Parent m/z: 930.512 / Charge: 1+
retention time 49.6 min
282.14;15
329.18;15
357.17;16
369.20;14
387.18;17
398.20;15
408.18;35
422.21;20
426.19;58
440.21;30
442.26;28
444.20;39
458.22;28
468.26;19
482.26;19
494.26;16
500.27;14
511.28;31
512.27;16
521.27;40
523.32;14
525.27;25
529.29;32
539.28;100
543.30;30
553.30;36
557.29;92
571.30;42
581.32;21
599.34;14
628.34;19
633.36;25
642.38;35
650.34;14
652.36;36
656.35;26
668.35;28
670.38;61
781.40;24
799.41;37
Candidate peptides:
1. EKADLLEL	80%
2. EVAGSLLEL	10%
Fragment ions (top candidate): 329.18 [b3], 426.19 [b4-H2O], 444.20 [b4], 529.29 [a5], 539.28 [b5-H2O], 557.29 [b5], 642.38 [a6], 652.36 [b6-H2O], 670.38 [b6], 781.40 [b7-H2O], 799.41 [b7]

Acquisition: The biological material was derived from Homo sapiens. Sample details: material: pleural effusion cells; clinical group: epithelioid malignant pleural mesothelioma; extract: HLA class I peptides (W6/32 immunoprecipitation). No protease was used to prepare these peptides. The instrument was Bruker Daltonics timsTOF series.